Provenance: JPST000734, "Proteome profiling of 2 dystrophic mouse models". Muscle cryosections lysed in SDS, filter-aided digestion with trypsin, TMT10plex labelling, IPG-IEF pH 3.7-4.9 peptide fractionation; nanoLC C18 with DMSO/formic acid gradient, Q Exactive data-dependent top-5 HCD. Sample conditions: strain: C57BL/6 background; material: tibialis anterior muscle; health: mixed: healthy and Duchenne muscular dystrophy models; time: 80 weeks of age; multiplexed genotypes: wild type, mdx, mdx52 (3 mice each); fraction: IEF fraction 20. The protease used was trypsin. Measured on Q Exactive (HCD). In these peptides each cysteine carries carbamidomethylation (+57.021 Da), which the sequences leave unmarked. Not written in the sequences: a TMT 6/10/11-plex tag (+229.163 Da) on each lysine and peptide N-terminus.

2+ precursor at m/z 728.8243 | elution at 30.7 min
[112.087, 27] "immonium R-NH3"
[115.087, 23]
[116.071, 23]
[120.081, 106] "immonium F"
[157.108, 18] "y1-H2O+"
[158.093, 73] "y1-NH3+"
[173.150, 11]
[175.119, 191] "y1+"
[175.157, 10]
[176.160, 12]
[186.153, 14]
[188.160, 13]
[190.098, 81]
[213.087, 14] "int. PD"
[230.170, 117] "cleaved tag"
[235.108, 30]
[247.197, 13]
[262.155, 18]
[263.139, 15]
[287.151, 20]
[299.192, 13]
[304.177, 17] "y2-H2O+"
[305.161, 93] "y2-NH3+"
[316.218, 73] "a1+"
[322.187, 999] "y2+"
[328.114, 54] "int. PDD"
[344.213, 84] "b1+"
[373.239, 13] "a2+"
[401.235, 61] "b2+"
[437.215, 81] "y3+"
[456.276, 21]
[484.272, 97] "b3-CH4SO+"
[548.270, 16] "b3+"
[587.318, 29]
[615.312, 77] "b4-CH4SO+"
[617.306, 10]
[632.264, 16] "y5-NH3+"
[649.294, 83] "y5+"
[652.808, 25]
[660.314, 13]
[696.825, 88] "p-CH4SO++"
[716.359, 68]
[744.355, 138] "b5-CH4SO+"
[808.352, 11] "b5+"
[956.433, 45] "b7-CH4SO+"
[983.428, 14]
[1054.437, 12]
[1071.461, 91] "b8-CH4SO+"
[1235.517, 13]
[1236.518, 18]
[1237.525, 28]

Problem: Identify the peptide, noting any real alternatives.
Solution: NGM(ox)MEPDDFR (prob. 0.95)

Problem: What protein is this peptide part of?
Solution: Alpha-actinin-3 (Actn3, O88990), residues 776 to 785.